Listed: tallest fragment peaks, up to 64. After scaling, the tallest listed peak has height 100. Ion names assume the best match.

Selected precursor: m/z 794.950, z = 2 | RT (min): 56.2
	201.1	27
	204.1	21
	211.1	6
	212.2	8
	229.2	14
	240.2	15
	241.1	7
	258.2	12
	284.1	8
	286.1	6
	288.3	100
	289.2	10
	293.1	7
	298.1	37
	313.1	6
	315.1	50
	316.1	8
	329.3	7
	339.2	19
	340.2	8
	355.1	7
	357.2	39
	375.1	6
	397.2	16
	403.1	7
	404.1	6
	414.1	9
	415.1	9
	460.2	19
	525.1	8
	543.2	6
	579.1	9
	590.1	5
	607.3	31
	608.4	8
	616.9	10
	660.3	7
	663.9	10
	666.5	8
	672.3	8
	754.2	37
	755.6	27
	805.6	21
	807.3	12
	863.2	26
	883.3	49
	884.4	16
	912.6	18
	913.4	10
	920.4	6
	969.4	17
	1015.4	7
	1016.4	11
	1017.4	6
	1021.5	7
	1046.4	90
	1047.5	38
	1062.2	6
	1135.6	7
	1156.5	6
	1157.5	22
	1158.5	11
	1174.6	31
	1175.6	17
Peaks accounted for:
240.2 b2-H2O
258.2 b2
288.3 y2
329.3 a3
339.2 b3-H2O
357.2 b3
616.9 y10++
660.3 y5
666.5 y11++
807.3 y6
912.6 b8-NH3
913.4 b8-NH3 isotope
920.4 y7
1021.5 y8
1135.6 y9
Top hit: KEVPNTLFQMLLR [99%]
Elemental formula: C72H121N19O19S; Theoretical neutral mass: 1587.8807 Da; Explained intensity: 25%; Protein: Pyruvate carboxylase (pyc, Q9KWU4); Order not shown by the fragments: K1-E2, Q9-L11, L12-R13

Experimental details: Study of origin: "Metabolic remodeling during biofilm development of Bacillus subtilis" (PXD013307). The material is from Bacillus subtilis subsp. subtilis NCIB 3610 = ATCC 6051 = DSM 10. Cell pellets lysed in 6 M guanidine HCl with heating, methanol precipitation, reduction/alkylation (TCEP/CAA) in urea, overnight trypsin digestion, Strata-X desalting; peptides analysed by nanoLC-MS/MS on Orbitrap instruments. Protease: trypsin. The spectra were recorded with HCD fragmentation. The fragment scans are low resolution (about ±0.5 m/z).